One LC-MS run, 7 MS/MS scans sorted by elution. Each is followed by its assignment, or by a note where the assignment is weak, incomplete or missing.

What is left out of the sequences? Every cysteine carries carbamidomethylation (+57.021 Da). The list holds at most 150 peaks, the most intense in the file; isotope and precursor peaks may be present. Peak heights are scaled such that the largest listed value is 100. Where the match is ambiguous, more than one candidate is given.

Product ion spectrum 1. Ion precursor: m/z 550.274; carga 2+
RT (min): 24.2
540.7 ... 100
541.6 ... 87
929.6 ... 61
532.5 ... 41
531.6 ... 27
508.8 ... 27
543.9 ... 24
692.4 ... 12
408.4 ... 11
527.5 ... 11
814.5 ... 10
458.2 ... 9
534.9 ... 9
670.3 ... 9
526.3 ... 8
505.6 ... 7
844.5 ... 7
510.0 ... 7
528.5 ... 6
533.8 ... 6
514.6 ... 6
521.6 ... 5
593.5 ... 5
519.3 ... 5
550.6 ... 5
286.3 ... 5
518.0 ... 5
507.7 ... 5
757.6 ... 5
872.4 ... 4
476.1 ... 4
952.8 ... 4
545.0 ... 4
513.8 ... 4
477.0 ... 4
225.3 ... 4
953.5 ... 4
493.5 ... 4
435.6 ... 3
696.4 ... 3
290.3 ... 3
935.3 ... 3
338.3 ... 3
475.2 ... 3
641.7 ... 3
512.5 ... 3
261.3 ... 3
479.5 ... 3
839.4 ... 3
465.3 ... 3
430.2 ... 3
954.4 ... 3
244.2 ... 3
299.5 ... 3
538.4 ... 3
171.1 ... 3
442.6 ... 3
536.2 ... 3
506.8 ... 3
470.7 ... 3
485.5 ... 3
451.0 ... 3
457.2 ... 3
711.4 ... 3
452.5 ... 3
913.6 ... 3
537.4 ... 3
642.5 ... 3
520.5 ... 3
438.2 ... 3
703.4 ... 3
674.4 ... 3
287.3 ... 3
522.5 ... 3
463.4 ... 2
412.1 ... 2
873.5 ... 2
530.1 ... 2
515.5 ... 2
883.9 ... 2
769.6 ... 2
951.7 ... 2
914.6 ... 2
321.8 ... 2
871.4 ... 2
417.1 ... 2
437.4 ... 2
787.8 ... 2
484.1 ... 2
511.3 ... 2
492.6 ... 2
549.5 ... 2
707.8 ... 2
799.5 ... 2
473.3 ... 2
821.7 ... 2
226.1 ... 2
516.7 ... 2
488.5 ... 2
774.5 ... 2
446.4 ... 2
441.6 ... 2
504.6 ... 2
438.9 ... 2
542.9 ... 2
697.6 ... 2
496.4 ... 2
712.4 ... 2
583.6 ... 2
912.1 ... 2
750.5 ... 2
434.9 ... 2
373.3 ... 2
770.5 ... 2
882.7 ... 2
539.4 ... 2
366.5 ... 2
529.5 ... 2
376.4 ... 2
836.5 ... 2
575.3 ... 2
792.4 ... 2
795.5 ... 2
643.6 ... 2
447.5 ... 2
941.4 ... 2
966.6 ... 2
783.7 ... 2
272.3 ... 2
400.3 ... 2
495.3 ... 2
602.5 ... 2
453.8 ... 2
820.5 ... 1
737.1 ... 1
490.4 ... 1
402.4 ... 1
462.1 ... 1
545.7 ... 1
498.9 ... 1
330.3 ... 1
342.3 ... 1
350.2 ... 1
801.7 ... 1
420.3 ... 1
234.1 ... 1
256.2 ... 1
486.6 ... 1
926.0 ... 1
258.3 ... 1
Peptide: AVDGSYVFNK
Assignment confidence: 99%
Matched peaks: 244.2 -> y2-NH3, 261.3 -> y2, 286.3 -> b3, 408.4 -> y3, 430.2 -> b5, 670.3 -> y5, 674.4 -> b7-H2O, 692.4 -> b7, 757.6 -> y6, 814.5 -> y7, 839.4 -> b8, 929.6 -> y8

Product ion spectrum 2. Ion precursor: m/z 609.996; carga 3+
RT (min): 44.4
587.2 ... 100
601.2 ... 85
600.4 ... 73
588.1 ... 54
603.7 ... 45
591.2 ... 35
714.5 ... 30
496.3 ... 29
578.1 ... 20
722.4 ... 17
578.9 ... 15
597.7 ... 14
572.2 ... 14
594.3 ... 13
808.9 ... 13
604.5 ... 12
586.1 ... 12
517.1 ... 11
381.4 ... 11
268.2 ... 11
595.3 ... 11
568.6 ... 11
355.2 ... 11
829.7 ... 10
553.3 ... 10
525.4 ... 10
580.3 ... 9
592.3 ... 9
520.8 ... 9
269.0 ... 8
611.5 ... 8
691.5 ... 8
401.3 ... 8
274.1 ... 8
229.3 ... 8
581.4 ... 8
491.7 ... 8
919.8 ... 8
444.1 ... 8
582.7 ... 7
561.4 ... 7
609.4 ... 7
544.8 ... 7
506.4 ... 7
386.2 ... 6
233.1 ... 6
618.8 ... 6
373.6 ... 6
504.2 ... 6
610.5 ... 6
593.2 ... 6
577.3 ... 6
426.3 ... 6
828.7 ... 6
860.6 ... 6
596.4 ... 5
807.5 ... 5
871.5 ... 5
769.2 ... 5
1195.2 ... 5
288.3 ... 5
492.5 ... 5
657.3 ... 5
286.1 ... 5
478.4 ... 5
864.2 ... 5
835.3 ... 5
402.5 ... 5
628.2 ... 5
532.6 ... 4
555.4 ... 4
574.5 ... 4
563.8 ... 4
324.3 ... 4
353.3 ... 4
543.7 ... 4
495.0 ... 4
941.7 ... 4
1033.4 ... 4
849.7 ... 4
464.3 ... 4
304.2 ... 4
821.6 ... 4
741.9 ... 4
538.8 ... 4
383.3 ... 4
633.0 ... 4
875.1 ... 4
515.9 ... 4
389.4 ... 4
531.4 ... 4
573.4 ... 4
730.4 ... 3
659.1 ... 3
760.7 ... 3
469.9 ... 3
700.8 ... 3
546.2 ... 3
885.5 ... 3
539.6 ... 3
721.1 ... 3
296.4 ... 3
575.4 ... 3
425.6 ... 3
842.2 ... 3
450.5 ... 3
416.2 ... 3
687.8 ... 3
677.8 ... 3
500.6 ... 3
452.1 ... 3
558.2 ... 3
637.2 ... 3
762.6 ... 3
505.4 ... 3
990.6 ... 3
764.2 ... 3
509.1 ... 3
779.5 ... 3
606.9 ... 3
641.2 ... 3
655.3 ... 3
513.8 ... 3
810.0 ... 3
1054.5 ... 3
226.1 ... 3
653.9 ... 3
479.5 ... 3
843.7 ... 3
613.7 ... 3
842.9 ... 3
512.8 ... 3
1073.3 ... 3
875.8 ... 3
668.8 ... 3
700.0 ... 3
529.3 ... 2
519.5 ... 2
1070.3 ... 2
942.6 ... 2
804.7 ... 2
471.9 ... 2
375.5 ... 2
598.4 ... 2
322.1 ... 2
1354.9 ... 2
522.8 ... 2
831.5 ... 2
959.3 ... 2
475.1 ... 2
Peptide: unidentified

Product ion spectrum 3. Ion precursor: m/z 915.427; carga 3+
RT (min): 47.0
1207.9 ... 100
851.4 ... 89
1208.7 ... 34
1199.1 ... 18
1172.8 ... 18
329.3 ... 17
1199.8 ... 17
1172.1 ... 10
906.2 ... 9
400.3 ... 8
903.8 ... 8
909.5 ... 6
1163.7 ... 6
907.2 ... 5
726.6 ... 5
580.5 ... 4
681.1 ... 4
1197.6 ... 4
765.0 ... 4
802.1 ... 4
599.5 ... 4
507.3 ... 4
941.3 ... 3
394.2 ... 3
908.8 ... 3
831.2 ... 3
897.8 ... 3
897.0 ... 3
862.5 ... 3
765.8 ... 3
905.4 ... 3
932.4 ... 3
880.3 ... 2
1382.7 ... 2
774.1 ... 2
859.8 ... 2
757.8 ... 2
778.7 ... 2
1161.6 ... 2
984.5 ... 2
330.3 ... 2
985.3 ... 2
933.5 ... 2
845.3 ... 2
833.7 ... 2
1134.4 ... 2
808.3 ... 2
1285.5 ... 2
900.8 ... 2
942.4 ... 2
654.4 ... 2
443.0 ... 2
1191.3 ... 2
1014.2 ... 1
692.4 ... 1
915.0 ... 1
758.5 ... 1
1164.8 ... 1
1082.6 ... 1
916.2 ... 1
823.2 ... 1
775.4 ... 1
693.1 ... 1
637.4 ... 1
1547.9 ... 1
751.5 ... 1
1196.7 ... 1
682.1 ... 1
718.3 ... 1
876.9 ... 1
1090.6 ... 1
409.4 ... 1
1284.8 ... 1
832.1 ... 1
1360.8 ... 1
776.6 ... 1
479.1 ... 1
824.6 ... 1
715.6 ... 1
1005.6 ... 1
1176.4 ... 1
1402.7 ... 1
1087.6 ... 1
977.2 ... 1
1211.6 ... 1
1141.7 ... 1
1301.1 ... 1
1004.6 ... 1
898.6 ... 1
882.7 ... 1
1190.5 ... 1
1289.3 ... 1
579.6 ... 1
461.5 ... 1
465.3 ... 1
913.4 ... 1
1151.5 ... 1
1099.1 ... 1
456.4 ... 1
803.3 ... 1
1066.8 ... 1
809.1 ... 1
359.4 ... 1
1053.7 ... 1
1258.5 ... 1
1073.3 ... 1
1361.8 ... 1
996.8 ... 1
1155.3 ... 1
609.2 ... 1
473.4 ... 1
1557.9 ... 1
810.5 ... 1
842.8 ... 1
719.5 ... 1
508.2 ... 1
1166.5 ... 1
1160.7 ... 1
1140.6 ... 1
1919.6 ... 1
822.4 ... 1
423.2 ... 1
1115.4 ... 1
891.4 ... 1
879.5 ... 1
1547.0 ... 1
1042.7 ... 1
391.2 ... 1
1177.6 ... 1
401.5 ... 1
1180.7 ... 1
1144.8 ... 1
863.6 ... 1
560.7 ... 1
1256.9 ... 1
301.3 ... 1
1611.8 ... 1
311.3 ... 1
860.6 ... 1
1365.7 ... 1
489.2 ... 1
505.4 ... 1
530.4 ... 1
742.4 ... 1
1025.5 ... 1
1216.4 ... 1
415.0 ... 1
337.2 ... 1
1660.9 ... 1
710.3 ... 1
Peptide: no reliable match

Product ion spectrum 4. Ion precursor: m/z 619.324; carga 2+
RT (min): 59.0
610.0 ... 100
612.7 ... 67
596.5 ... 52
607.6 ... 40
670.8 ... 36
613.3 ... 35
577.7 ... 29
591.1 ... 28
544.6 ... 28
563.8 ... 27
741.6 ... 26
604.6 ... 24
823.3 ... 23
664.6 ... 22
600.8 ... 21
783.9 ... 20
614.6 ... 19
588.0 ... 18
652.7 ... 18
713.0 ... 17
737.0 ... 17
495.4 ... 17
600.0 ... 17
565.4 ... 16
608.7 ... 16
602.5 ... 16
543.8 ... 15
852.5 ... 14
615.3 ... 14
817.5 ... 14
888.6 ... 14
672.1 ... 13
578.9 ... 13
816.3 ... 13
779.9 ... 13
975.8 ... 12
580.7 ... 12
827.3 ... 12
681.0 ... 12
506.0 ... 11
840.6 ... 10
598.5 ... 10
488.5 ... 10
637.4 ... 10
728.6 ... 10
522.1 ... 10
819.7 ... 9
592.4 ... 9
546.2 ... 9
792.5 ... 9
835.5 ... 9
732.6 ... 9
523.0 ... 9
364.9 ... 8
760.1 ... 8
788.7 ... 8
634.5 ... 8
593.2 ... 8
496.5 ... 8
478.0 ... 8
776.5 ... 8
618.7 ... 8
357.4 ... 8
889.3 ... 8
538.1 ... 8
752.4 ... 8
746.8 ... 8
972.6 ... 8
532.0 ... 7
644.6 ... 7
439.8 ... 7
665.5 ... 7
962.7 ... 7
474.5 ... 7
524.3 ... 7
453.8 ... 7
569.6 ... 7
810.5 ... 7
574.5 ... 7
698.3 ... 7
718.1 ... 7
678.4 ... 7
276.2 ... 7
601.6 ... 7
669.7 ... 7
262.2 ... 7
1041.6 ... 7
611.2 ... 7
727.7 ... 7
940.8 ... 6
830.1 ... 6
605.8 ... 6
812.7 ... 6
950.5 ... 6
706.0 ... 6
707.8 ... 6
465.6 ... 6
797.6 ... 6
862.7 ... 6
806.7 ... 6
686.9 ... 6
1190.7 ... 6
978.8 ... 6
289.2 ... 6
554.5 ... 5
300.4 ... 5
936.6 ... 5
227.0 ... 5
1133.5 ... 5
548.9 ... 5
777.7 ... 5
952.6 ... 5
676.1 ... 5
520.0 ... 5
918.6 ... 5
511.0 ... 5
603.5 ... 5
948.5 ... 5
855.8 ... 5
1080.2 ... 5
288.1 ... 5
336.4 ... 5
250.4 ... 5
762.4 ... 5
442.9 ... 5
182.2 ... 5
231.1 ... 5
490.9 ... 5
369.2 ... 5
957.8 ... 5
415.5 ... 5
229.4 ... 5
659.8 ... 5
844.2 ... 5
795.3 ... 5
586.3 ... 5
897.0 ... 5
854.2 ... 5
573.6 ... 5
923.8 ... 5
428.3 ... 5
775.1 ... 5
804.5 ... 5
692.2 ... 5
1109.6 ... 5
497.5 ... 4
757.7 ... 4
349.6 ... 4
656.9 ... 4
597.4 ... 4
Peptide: not identified

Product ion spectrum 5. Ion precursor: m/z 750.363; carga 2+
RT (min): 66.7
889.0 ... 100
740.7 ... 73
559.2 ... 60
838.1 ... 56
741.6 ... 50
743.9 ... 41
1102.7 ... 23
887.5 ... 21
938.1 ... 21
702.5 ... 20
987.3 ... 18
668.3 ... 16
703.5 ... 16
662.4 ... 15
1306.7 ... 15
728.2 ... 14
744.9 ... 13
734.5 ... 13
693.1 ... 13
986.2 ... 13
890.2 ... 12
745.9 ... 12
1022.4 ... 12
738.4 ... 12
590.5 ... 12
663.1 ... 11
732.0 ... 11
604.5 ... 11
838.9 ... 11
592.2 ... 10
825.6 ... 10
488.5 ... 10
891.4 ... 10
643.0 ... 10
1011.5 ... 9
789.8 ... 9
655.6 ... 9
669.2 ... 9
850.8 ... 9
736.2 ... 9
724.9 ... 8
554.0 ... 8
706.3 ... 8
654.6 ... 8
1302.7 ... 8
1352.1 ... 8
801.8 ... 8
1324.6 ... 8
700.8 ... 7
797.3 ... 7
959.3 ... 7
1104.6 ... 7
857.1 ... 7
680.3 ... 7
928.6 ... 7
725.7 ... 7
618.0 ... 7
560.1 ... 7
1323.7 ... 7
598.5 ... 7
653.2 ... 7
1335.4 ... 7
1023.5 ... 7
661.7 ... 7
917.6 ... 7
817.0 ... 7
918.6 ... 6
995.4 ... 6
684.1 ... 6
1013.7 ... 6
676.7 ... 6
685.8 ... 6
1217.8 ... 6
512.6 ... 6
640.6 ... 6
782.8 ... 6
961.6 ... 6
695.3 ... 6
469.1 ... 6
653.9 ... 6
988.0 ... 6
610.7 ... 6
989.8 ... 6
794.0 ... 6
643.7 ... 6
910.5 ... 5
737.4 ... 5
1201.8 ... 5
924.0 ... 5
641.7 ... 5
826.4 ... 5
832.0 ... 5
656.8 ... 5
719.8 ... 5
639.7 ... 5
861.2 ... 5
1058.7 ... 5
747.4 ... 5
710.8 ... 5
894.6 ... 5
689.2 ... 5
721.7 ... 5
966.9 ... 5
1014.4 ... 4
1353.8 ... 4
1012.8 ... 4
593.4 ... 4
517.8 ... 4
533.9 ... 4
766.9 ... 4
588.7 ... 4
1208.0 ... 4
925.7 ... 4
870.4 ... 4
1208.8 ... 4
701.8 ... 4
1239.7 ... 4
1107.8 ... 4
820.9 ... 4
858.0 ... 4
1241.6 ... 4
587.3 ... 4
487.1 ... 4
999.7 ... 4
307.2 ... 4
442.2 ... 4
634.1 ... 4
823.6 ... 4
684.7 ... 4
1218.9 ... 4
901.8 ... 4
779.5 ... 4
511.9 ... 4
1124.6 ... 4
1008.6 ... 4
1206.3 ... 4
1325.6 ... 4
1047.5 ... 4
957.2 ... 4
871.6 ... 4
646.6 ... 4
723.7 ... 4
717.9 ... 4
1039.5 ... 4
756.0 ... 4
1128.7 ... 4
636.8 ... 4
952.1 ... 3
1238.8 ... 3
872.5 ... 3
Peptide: not identified

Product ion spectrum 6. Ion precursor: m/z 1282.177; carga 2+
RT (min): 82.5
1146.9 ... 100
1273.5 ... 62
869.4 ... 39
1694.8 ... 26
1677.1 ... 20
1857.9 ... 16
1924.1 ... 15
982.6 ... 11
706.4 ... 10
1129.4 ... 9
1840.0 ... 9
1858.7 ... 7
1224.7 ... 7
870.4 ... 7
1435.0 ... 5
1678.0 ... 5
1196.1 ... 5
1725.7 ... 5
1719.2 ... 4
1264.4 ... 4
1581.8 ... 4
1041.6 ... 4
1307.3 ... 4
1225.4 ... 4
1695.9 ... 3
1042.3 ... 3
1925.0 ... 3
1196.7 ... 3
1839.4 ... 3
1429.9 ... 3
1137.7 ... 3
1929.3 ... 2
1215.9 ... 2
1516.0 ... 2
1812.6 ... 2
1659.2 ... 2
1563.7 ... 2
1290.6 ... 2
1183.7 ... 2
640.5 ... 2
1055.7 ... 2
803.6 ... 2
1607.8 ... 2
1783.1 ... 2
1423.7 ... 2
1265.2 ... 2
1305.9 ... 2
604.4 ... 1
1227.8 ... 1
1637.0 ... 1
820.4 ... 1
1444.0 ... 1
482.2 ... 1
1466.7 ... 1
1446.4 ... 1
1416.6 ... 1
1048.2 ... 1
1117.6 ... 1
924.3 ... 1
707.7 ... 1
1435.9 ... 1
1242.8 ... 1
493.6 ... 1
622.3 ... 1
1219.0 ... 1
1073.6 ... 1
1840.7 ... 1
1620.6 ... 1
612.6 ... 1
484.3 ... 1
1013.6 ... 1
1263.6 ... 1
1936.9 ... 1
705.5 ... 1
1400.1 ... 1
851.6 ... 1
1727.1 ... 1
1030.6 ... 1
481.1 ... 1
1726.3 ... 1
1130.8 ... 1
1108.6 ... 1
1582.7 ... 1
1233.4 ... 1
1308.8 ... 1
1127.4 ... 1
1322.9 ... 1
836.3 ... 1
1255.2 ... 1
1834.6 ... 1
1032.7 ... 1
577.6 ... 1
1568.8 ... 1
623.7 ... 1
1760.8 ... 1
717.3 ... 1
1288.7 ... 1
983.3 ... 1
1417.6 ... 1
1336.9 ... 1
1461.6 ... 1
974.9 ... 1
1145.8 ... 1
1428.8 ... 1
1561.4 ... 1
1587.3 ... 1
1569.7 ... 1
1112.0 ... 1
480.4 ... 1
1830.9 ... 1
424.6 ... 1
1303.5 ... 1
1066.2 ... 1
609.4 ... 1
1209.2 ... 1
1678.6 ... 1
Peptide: no reliable match

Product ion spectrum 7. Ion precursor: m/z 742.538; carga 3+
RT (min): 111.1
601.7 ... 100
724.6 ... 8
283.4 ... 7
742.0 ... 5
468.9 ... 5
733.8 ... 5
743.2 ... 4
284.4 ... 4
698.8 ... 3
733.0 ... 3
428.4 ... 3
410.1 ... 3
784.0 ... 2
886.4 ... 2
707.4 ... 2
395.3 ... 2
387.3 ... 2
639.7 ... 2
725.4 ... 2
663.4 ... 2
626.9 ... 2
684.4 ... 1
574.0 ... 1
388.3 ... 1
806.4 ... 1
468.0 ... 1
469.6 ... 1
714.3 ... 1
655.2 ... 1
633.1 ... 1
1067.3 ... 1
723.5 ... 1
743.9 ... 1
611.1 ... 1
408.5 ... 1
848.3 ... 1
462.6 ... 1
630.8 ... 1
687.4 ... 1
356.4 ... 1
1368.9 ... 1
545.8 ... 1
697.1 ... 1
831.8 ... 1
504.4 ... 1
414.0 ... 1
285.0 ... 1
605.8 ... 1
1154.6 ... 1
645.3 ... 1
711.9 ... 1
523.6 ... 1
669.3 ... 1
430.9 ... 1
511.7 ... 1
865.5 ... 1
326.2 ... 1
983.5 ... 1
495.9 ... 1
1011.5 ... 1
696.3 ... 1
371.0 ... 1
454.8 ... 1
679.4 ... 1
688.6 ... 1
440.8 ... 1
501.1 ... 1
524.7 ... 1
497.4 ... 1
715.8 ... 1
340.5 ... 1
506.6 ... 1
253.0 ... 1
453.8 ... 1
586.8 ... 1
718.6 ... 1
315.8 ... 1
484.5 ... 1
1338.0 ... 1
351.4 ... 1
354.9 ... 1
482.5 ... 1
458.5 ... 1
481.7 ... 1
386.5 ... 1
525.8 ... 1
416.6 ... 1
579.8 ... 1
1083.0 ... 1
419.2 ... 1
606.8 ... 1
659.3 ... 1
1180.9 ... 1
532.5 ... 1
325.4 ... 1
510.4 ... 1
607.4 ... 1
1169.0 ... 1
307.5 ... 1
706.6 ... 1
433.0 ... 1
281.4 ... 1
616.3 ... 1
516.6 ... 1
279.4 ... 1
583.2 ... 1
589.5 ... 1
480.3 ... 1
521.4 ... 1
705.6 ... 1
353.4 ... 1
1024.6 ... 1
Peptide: no reliable match

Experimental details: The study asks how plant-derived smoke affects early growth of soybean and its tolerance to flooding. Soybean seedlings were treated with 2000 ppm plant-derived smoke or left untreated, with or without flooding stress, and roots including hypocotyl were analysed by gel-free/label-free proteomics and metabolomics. The sample: organism: Glycine max. The protease here was trypsin. MS/MS acquired on LTQ Orbitrap. Low-resolution MS/MS; allow 0.5 m/z on fragment masses.